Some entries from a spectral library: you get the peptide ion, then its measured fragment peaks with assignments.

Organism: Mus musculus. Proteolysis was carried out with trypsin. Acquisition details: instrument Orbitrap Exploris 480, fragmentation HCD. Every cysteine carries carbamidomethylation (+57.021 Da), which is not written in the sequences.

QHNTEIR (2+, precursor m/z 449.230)
{110.071, 483} = Imm-H,
{128.107, 109},
{129.102, 1000},
{130.086, 202},
{142.110, 125},
{147.113, 228},
{155.082, 52},
{155.118, 57},
{158.093, 98} = y1-17,
{159.077, 63},
{166.062, 47},
{169.134, 115},
{170.105, 56},
{173.128, 334},
{175.119, 340} = y1,
{176.083, 48},
{200.139, 89},
{201.123, 134},
{216.098, 50},
{218.150, 47},
{220.120, 276},
{221.103, 402},
{227.806, 105},
{244.165, 49},
{248.114, 213} = b2-18,
{249.098, 409} = b2-17,
{256.130, 70},
{271.177, 52} = y2-17,
{275.208, 47},
{288.203, 389} = y2,
{315.203, 215},
{345.186, 71},
{363.142, 78} = b3-17,
{383.642, 60},
{385.201, 181} = y6^2+,
{390.686, 70},
{409.187, 66},
{417.245, 92} = y3,
{423.199, 59},
{424.223, 63},
{431.218, 50},
{431.711, 128},
{432.203, 134},
{440.225, 409} = p-18^2+,
{460.218, 83},
{468.268, 60},
{473.272, 54},
{518.292, 216} = y4,
{524.219, 47},
{548.291, 47},
{552.315, 91},
{566.293, 58},
{570.324, 510},
{575.237, 60},
{592.242, 61} = b5-18,
{615.314, 183} = y5-17,
{632.353, 674},
{635.194, 74},
{696.262, 169},
{712.339, 51},
{733.308, 282},
{734.322, 83},
{769.391, 49} = y6,
{797.315, 96}
Posterior probability: 99%

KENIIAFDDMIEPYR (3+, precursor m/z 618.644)
{110.071, 470},
{120.081, 703} = Imm-F,
{129.102, 182},
{130.086, 96},
{136.076, 267} = Imm-Y,
{147.113, 164},
{157.133, 350},
{171.076, 65},
{175.119, 381} = y1,
{185.092, 69},
{185.128, 166},
{189.087, 158},
{191.117, 103},
{201.124, 65},
{215.139, 104},
{217.081, 255},
{219.114, 62},
{223.155, 107},
{228.134, 81},
{237.134, 296},
{243.134, 92},
{251.121, 60},
{251.150, 310},
{267.150, 66},
{270.180, 75},
{316.150, 67},
{332.210, 64},
{350.218, 449},
{378.130, 72} = FDD internal,
{383.266, 80},
{402.290, 133},
{407.240, 291},
{418.211, 114} = y3-17,
{435.235, 752} = y3,
{449.288, 88},
{478.314, 169},
{485.274, 144} = b4,
{492.331, 256},
{506.308, 1000},
{520.324, 829},
{546.269, 116} = y4-18,
{557.314, 63},
{564.275, 549} = y4,
{570.360, 74} = a5,
{574.369, 128},
{591.398, 776},
{598.356, 147} = b5,
{624.359, 118},
{669.393, 190} = b6,
{677.361, 453} = y5,
{686.394, 74},
{686.887, 66},
{737.442, 100},
{797.388, 61},
{808.405, 102} = y6,
{835.482, 62},
{914.461, 79} = b8-17,
{923.549, 94},
{1038.448, 100} = y8,
{1046.516, 234} = b9,
{1114.542, 92},
{1177.570, 73},
{1178.668, 62},
{1234.718, 130}
Posterior probability: 99%